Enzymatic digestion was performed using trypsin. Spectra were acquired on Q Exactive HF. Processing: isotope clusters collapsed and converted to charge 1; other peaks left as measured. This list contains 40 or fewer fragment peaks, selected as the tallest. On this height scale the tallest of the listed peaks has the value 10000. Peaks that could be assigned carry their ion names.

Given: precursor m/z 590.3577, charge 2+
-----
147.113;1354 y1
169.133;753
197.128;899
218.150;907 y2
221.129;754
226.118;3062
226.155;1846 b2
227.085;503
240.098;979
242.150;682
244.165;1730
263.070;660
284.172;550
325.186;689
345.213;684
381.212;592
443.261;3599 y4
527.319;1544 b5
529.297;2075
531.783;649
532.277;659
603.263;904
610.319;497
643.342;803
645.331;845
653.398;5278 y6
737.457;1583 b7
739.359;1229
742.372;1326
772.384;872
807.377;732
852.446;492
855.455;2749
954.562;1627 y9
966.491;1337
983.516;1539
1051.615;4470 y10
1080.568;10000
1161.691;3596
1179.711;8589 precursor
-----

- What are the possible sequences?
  {"KPTTVPLPQAK": "secure"}

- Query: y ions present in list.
  y1, y2, y4, y6, y9 and y10.

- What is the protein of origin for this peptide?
  Translocation protein SEC63 homolog (Sec63, Q8VHE0), residues 535 to 545.